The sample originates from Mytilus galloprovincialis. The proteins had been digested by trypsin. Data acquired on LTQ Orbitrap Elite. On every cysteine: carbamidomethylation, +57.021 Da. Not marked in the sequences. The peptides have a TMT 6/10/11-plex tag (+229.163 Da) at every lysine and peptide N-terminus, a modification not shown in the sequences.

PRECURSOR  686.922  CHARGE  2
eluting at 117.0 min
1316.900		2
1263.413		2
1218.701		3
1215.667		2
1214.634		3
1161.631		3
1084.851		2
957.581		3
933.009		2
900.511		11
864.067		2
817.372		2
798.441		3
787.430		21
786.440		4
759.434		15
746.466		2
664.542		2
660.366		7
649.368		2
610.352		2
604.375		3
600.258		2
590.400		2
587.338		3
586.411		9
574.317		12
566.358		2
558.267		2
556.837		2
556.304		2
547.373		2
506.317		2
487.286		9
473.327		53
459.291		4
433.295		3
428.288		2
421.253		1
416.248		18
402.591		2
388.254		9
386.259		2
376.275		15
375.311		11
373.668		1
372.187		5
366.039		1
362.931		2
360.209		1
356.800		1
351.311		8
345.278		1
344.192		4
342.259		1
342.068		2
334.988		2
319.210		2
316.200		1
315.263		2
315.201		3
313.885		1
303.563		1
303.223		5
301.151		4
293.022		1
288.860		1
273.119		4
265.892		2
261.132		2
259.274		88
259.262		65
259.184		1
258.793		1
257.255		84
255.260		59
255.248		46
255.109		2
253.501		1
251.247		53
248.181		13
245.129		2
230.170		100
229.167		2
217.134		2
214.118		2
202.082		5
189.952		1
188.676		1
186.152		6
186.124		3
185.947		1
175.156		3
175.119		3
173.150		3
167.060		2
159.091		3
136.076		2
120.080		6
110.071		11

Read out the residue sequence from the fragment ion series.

The precursor, m/z 686.922 with charge state 2+, has neutral mass 1371.829 Da.

y ladder, read from the C-terminal end, beginning with water plus a proton (19.018):
y1 376.275: +357.257 = K(+229.16)
y2 473.327: +97.052 = P
y3 586.411: +113.084 = L/I
Interval from the last y ion to the full peptide (MH+): 786.43 = a gap, left open

b series, read from the N-terminus, beginning at a proton (1.007):
b1 416.248: +415.241 = W with the terminal +229.16
b2 487.286: +71.038 = A
b3 574.317: +87.031 = S
b5 787.430: +213.113 = maybe G + R, or N + V; order not shown
b6 900.511: +113.081 = L/I
Last b -> MH+ - H2O (whole peptide): 454.32 = maybe K(+229.16) + P; order not shown

Reading, N- to C-terminus: WAS<gap 213.113>LPK (unresolved stretches are given as masses). Mass does not tell L from I, so L stands for either.

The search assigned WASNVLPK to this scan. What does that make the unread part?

213.113 Da is NV, whose residues add up to 213.111.
The whole peptide comes to 1371.828 Da, against 1371.829 measured.

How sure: firm
Fragment annotation: y1 at 376.275, y2 at 473.327, y3 at 586.411, b1 at 416.248, b2 at 487.286, b3 at 574.317, b5 at 787.430, b6 at 900.511, b3-H2O at 556.304, a1 at 388.254, a2 at 459.291, a5 at 759.434, imm. W at 159.091, cleaved tag at 230.170